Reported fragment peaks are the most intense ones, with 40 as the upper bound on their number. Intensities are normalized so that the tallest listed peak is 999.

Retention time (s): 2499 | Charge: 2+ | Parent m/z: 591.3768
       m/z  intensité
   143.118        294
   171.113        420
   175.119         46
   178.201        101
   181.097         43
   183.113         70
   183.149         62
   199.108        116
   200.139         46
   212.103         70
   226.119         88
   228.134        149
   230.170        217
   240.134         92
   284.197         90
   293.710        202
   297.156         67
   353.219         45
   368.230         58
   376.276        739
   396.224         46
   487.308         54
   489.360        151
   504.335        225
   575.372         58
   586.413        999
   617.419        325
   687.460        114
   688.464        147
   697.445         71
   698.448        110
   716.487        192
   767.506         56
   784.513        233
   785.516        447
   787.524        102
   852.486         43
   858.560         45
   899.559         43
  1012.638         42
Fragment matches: 376.276 [y1]; 489.360 [y2]; 586.413 [y3]; 687.460 [y4]; 784.513 [y5]; 171.113 [b2]; 284.197 [b3]; 143.118 [a2]; 181.097 [PT-H2O internal]; 199.108 [PT internal]; 200.139 [LN-CO internal]; 212.103 [NP internal]; 228.134 [LN internal]; 230.170 [whole tag]
Putative peptide: AVLNPTPIK[TMT6plex]
How sure: very high, 99%
Other candidates: none in contention
Formula: C52[13C]4H97N12[15N]O14 | Monoisotopic mass: 1180.7382 Da | Intensity explained: 56% | Source protein: Rho-related GTP-binding protein RhoG (Rhog, P84096) | Protein positions: 175-183 | Taxon: Mus musculus | Observed mass: 1180.739 Da

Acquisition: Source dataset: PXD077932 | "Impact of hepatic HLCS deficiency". The sample comes from Mus musculus. The digest was prepared with trypsin. Tandem mass spectra were obtained on Orbitrap Fusion Lumos by means of HCD fragmentation.